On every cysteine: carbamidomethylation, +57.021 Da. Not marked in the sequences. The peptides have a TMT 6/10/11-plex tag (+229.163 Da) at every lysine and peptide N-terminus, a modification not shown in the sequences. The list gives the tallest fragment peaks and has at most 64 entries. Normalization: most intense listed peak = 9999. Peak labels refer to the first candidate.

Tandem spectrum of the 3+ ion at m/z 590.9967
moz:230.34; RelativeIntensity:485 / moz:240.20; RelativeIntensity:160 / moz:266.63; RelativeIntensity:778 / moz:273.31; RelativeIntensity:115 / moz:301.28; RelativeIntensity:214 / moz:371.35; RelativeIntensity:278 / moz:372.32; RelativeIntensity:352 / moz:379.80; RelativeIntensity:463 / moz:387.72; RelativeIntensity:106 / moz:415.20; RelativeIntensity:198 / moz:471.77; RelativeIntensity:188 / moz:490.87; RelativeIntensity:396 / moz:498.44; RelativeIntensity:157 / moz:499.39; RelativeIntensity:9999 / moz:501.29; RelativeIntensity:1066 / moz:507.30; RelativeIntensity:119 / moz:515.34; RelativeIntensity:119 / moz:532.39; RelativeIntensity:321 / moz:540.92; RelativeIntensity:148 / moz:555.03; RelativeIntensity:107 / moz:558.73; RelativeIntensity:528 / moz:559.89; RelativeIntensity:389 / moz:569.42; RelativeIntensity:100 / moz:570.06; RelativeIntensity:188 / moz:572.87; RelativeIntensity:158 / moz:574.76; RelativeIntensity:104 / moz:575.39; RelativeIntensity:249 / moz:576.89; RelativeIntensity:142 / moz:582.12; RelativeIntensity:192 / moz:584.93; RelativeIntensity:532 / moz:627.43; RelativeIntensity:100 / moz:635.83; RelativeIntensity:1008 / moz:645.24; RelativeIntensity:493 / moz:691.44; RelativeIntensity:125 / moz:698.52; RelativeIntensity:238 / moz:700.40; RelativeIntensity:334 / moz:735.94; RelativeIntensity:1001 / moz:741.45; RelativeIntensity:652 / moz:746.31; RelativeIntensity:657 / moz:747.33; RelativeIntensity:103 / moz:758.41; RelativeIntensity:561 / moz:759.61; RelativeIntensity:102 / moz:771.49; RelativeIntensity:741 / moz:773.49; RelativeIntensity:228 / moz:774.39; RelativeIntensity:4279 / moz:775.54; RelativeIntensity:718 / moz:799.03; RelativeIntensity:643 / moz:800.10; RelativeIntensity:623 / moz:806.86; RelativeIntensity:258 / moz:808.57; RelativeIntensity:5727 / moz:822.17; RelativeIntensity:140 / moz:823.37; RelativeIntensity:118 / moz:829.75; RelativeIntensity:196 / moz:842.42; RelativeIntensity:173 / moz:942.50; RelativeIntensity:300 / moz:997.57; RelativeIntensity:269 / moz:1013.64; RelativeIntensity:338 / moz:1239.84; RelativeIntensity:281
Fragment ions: y2 = 532.39, y2++ = 266.63, y4 = 758.41, y4++ = 379.80, y7 = 997.57, y7++ = 499.39, y10++ = 635.83, y11++ = 700.40, y12++ = 735.94, b1 = 301.28, b2 = 372.32, b3 = 501.29, b5 = 645.24, b6 = 774.39, b8 = 942.50, b9 = 1013.64, b12++ = 799.03, y4-NH3 = 741.45, y4 isotope = 759.61, b6 isotope = 775.54
Ranking:
1. AAESGEPAAPEKR 99%
Mods: only the fixed ones | Elemental formula: C70[13C]8H129N19[15N]2O25 | Monoisotopic mass: 1769.9678 Da | Precursor mass error: +0.3 ppm | Intensity explained: 62% | Cleavages seen: 9 of 12 | From protein: E3 ubiquitin-protein ligase HERC2 (PAPYR_6903, A0ABQ8UH86) | Organism: Paratrimastix pyriformis | Neutral mass: 1769.968 Da | Residues the ladder does not order: S4-G5, P7-A8, P10-E11

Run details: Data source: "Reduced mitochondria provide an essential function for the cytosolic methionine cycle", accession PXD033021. The sample derives from Paratrimastix pyriformis. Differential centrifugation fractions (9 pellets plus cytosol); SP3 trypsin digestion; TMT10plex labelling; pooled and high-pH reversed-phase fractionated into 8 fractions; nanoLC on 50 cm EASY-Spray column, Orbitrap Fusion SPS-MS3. The sample: material: cells; tmt channels: differential centrifugation subcellular fractions (LOPIT). Enzymatic digestion was performed using trypsin. Fragmentation: CID; instrument: Orbitrap Fusion. Fragment tolerance: 0.5 m/z.